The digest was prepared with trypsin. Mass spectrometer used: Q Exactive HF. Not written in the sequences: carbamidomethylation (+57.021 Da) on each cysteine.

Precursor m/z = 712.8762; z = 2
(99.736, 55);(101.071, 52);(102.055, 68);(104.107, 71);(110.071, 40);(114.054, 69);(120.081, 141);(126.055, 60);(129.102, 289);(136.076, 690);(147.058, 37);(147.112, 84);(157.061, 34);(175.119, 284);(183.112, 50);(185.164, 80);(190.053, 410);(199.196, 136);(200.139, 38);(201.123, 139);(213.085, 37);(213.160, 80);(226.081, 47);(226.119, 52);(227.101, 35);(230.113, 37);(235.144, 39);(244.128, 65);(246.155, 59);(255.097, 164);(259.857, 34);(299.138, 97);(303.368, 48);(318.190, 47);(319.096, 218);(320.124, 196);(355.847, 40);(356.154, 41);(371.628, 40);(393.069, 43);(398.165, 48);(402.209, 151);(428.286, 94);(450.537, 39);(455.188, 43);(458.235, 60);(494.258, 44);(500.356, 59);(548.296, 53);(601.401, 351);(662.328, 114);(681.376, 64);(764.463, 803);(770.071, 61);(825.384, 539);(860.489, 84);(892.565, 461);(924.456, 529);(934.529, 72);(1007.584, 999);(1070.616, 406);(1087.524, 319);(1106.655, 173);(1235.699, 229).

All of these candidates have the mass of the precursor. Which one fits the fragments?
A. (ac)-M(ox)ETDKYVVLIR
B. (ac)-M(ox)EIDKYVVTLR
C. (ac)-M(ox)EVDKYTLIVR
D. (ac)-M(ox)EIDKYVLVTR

C
Matches among the b and y ions: 6 for A, 5 for B, 10 for C and 5 for D.

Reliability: confident
Interpreted peaks: Imm-E (102.06); Imm-Y (136.08); y1 (175.12); internal-IV-CO (185.16); b1 (190.05); internal-IV (213.16); internal-DK (244.13); b2-CH4SO (255.10); b2 (319.10); y4 (500.36); y5 (601.40); y6 (764.46); y7 (892.57); y8 (1007.58); y9 (1106.66); y10 (1235.70)